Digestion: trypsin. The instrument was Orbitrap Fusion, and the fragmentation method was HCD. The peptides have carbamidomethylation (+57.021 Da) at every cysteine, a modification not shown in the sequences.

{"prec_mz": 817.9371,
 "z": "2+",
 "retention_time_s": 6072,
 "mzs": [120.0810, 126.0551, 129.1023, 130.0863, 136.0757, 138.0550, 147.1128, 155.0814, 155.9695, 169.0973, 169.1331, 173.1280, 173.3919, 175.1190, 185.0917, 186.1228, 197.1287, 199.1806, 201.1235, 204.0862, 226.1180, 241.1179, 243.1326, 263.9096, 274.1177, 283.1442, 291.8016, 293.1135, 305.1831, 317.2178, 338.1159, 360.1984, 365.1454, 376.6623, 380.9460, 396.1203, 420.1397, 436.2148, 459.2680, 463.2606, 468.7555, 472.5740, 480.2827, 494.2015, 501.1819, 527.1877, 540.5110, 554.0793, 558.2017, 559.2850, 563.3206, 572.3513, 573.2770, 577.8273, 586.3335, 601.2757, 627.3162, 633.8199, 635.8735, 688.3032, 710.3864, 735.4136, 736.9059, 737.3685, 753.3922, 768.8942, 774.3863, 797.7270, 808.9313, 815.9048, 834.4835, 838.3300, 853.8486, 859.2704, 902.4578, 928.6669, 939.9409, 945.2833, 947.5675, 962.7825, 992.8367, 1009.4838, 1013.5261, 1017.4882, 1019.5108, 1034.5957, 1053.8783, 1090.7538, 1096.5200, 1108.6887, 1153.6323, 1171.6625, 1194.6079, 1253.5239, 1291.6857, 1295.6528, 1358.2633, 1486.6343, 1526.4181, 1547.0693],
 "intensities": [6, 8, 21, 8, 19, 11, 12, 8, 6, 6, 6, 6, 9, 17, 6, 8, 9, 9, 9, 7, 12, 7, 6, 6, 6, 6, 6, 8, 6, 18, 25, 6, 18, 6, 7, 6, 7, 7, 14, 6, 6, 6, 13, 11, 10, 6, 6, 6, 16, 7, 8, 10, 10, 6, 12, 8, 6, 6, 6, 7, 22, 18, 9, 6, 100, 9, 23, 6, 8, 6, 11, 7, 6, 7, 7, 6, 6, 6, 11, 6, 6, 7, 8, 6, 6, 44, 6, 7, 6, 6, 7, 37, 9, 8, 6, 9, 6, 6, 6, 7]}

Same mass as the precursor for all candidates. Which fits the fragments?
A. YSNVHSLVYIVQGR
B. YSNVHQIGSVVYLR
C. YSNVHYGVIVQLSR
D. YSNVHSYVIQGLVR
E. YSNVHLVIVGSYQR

Best fit: A
The counts of b and y ions that match are 14 for A, 7 for B, 7 for C, 10 for D and 7 for E.

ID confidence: 99%
Explained peaks:
175.1190,y1 +R
360.1984,y3 +QG
459.2680,y4 +V
572.3513,y5 +I
735.4136,y6 +Y
834.4835,y7 +V
947.5675,y8 +L
1034.5957,y9 +S
1171.6625,y10 +H
586.3335,y10++
635.8735,y11++ +V
365.1454,b3 +YSN
601.2757,b5 +VH
688.3032,b6 +S
573.2770,a5
808.9313,prec-H2O++
136.0757,immonium Y